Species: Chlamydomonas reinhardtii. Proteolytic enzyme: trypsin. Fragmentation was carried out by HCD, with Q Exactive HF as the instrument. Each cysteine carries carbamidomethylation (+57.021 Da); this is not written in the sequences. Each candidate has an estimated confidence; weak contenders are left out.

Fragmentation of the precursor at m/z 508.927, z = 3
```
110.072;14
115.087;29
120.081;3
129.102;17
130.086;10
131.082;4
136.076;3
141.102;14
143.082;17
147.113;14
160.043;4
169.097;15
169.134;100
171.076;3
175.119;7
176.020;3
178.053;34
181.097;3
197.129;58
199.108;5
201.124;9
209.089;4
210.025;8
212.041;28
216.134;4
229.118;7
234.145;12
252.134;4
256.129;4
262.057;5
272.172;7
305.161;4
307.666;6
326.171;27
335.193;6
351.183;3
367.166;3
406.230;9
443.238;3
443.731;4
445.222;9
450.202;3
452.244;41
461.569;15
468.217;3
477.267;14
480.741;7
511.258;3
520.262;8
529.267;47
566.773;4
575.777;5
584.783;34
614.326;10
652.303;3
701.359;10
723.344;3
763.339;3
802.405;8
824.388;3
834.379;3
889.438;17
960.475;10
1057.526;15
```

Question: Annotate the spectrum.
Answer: y1 +K (147.11); y2 +S (234.15); y3 +T (335.19); y4 +A (406.23); y5 +A (477.27); y6 +H (614.33); y6(2+) (307.67); y7 +S (701.36); y7(2+) (351.18); y8 +T (802.41); y9 +S (889.44); y9(2+) (445.22); y10 +A (960.48); y10(2+) (480.74); y11 +P (1057.53); y11(2+) (529.27); y14(3+) +PVE (461.57); b2 +AA (143.08); y1-H2O (129.10); y1-NH3 (130.09); y2-H2O (216.13); y11-H2O(2+) (520.26); y12-H2O(2+) (584.78); a2 (115.09); internal PAS (256.13); internal PVE (326.17); imm H (110.07)

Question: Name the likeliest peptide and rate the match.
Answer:
1) AAPVEPASTSHAATSK (confidence 0.99)